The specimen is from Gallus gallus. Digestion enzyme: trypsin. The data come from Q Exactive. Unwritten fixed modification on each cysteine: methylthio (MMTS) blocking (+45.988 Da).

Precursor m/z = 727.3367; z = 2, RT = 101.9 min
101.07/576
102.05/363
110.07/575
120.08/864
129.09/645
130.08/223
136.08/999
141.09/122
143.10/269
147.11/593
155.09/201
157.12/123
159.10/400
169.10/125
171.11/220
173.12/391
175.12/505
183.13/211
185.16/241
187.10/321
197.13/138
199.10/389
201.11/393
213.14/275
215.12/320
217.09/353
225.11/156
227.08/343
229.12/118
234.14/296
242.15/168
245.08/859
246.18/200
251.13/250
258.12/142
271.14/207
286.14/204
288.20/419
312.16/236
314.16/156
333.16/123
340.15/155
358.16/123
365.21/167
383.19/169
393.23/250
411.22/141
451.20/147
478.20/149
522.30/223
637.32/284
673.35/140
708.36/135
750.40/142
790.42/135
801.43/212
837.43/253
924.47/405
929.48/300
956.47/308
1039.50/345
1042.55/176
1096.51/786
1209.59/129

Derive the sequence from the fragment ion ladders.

The precursor sits at m/z 727.3367 with charge 2+, so the neutral mass is 1452.659 Da.

The y-ion series, read from the C-terminus, with a start of 19.018 (water plus a proton):
y1 147.11: +128.09 = K
y2 246.18: +99.07 = V
y4 522.30: +276.12 = a gap that could be E + F
y5 637.32: +115.02 = D
y6 750.40: +113.08 = L/I
y7 837.43: +87.03 = S
y8 924.47: +87.04 = S
y9 1039.50: +115.03 = D
y10 1096.51: +57.01 = G
y11 1209.59: +113.08 = L/I
MH+ - last y ion: 244.08 = a gap that could be D + E, or M(+15.99) + P

In the b series, reading runs from the N-terminus and begins at a proton (1.007):
b2 245.08: +244.07 = a gap that could be D + E, or M(+15.99) + P
b3 358.16: +113.08 = L/I

Partial sequence: {244.07}LGDSSLD{276.12}VK. Any L could be I.

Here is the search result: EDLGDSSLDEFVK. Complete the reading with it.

244.07: ED, 244.070 by calculation
276.12: EF, 276.111 by calculation
The whole peptide comes to 1452.662 Da, against 1452.659 measured.

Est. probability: 99%
Fragment matches: a1 (102.05); F immonium (120.08); y1-NH3 (130.08); y1 (147.11); b2 (245.08); y2 (246.18); int(DLG) (286.14); b3-H2O (340.15); b3 (358.16); y4 (522.30); y5 (637.32); y6 (750.40); y7 (837.43); y8 (924.47); y9 (1039.50); y10 (1096.51); y11 (1209.59)